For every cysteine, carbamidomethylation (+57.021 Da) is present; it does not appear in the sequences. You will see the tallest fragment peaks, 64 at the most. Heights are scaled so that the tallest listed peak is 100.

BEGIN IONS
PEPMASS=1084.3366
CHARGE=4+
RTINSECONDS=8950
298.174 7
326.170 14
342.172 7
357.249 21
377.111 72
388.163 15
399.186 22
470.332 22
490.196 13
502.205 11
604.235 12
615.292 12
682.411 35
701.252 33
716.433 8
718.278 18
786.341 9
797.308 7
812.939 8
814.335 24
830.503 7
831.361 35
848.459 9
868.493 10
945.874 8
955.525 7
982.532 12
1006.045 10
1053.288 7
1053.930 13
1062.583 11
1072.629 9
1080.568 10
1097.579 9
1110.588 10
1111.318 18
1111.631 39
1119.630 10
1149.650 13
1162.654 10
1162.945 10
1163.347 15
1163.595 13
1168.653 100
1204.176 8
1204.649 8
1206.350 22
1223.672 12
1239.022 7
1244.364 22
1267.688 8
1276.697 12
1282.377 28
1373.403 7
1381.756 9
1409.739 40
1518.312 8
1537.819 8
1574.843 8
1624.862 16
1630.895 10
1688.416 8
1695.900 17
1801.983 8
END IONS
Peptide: SECLNNIGDSSPLIRATVGILITTIASKGELQNWPDLLPK (very high, 99%)
Mods: only the fixed ones
Formula: C191H317N51O61S
Theoretical neutral mass: 4333.2992 Da
Bonds covered: 24 of 39
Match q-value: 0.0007
Source protein: Transportin-1 (Tnpo1, Q8BFY9)
Location: 101-140
Precursor neutral mass: 4333.317 Da
Order not shown by the fragments: S1-E2, P12-V18, G19-L21, T24-I25, G29-E30, P35-D36, L38-K40
Assignments: y3 357.249, y4 470.332, y6 682.411, y7 868.493, y8 982.532, y9 1110.588, y10 1223.672, y12 1409.739, y13 1537.819, y14 1624.862, y14^2 812.939, y15 1695.900, y15^2 848.459, y17^2 955.525, y18^2 1006.045, y19^2 1062.583, y22^2 1204.176, y29^3 1053.288, y31^3 1111.318, y32^3 1149.650, y33^3 1168.653, y34^3 1206.350, y35^3 1244.364, y36^3 1282.377, y38^3 1373.403, b3 377.111, b4 490.196, b5 604.235, b6 718.278, b7 831.361, b6-NH3 701.252, b7-NH3 814.335, b21-NH3^2 1097.579, int. SPL 298.174, int. PDL 326.170, int. CLN 388.163, int. CLNN 502.205

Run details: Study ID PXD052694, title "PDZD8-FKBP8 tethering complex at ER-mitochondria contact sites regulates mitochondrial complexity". The sample comes from Mus musculus. Proximity labeling with TurboID knocked into the endogenous Pdzd8 locus of mouse Neuro2a cells was used to identify proteins near PDZD8 at ER-mitochondria contact sites. Cells were labeled with biotin and biotinylated peptides were enriched and identified by LC-MS/MS. Protease for the digest: trypsin. Analysis was carried out on Q Exactive.